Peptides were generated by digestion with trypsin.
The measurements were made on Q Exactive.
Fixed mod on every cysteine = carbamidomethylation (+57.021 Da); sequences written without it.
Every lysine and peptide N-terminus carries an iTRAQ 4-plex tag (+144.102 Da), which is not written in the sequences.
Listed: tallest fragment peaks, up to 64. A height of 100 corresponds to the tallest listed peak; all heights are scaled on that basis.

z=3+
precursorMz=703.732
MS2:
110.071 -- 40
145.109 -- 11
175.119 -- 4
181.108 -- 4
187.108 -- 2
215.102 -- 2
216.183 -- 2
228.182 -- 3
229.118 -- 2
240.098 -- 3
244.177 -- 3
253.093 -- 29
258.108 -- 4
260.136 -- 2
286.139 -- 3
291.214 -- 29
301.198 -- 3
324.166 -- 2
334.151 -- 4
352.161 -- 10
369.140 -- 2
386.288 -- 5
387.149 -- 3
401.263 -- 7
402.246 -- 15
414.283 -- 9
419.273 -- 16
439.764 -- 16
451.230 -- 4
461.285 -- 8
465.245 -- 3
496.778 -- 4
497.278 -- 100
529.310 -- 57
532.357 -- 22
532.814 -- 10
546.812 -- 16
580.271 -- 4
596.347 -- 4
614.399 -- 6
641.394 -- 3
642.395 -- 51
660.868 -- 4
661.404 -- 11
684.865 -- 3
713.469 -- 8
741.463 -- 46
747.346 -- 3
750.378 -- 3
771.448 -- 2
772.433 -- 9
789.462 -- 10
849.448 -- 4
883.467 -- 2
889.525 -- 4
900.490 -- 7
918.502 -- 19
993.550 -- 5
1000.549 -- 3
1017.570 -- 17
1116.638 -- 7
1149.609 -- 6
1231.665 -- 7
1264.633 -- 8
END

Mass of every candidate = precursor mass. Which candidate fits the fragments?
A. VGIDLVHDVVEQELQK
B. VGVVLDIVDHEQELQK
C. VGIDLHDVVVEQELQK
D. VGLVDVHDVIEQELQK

Answer: A (VGIDLVHDVVEQELQK).

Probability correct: 99%
What each peak is:
y1+: 291.214
y2+: 419.273
y3+: 532.357
y4+: 661.404
y5+: 789.462
y6+: 918.502
y7+: 1017.570
y8+: 1116.638
y9+: 1231.665
y10++: 684.865
b1+: 244.177
b2+: 301.198
b3+: 414.283
b4+: 529.310
b5+: 642.395
b6+: 741.463
b7++: 439.764
b8+: 993.550
b8++: 497.278
b9++: 546.812
b10++: 596.347
b11++: 660.868
y2-H2O+: 401.263
y2-NH3+: 402.246
y5-H2O+: 771.448
y5-NH3+: 772.433
y6-H2O+: 900.490
y7-NH3+: 1000.549
a1+: 216.183
a3+: 386.288
a5+: 614.399
a6+: 713.469
DV-CO internal: 187.108
DV internal: 215.102
ID internal: 229.118
EQ-H2O internal: 240.098
HD internal: 253.093
EQ internal: 258.108
GID internal: 286.139
VHD internal: 352.161
EQE-H2O internal: 369.140
EQE internal: 387.149
VHDV internal: 451.230
DLVH internal: 465.245
H immonium: 110.071
cleaved tag: 145.109